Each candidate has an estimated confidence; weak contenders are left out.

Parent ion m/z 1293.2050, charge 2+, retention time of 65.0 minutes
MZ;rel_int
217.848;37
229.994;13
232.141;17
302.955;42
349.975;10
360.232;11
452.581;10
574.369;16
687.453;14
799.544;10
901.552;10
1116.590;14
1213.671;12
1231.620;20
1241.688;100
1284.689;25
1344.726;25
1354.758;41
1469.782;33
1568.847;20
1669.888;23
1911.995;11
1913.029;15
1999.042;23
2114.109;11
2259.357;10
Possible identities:
* MKTILSNQTVDIPENVDITLKGR (near certain)
Modifications: none; Formula: C111H193N31O37S; Calculated mass: 2584.3894 Da; Error: +2.3 ppm; Explained intensity: 70%; Bonds covered: 12 of 22; From protein: Large ribosomal subunit protein uL6 (RPL9, P32969)
Labelled peaks: 232.141: y2, 360.232: y3, 574.369: y5, 687.453: y6, 901.552: y8, 1116.590: b10, 1231.620: b11, 1241.688: y11, 1284.689: precursor-NH3++, 1344.726: b12, 1354.758: y12, 1469.782: y13, 1568.847: y14, 1669.888: y15, 1911.995: y17, 1999.042: y18

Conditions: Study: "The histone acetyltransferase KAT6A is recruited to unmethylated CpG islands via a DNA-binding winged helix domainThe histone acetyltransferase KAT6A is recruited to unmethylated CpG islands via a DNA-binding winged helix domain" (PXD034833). The biological material was derived from Homo sapiens. Experimental condition: strain: HEK293; material: cells; extract: FLAG immunoprecipitation. Peptides were generated by digestion with trypsin. The mass spectrometer used was Q Exactive HF, with HCD as the fragmentation method.